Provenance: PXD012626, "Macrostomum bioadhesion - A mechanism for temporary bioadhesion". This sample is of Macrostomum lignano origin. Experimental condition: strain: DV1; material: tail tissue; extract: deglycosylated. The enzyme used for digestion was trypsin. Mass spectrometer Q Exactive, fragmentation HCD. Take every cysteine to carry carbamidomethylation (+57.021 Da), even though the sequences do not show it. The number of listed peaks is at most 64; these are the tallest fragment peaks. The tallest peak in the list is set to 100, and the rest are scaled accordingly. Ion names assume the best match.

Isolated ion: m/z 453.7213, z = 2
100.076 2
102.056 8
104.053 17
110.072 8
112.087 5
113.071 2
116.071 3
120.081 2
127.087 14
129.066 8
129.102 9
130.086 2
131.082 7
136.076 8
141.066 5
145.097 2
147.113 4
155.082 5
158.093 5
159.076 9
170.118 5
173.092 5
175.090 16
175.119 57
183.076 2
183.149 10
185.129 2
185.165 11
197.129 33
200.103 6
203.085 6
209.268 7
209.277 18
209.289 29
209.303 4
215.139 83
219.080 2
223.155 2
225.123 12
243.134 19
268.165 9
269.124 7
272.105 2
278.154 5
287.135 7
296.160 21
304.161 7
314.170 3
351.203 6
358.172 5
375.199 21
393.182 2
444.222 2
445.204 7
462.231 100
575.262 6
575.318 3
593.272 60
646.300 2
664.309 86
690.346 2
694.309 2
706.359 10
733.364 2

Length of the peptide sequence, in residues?
The peptide has 8 residues.

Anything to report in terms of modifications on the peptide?
None to report.

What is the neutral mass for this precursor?
Computed: 905.428 Da. Method: (m/z − 1.00728) × 2.

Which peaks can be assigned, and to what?
y1 +R	175.119
y2 +E	304.161
y3 +A	375.199
y4 +S	462.231
y5 +M	593.272
y6 +A	664.309
b2 +EL	243.134
b3 +A	314.170
y1-NH3	158.093
y2-NH3	287.135
y3-NH3	358.172
y4-H2O	444.222
y5-H2O	575.262
y6-H2O	646.300
b2-H2O	225.123
b3-H2O	296.160
a1	102.056
a2	215.139
int. SA-CO	131.082
int. SA-H2O	141.066
int. SA	159.076
int. AM-CO	175.090
int. LA	185.129
int. AM	203.085
int. MS	219.080
immonium M	104.053
immonium R-NH3	112.087

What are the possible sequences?
ELAMSAER (99%)

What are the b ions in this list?
b2 and b3.

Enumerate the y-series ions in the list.
y1, y2, y3, y4, y5 and y6.